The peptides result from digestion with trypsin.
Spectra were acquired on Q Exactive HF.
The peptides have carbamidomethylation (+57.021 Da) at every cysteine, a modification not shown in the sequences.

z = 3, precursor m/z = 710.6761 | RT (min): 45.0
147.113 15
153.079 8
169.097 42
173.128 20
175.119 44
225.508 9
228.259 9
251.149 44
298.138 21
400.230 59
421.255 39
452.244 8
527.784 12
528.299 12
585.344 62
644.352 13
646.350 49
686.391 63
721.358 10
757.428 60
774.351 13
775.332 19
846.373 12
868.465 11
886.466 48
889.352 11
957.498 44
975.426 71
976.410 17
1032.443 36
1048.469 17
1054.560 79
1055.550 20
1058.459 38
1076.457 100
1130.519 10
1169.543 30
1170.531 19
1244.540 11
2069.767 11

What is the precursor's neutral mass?
Taking the proton mass 1.00728 off the m/z and then multiplying by 3 gives 2129.006 Da.

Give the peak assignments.
169.097 -> int PA | 173.128 -> a2 | 175.119 -> y1 | 298.138 -> int PAE | 400.230 -> y3 | 527.784 -> y10²⁺ | 585.344 -> y5 | 686.391 -> y6 | 757.428 -> y7 | 775.332 -> b6 | 846.373 -> b7 | 868.465 -> y8-H2O | 886.466 -> y8 | 957.498 -> y9 | 975.426 -> b8 | 1048.469 -> a9 | 1054.560 -> y10 | 1058.459 -> b9-H2O | 1076.457 -> b9 | 1244.540 -> b11

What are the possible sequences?
SLCREEAETPAEATGKPQR, probability 99%

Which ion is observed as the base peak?
Peak at m/z 1076.457, assigned b9: the first 9 residues (SLCREEAET), charge 1+.

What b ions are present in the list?
b6, b7, b8, b9 and b11.

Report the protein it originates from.
Protein KRI1 homolog (KRI1, Q8N9T8), residues 589 to 607.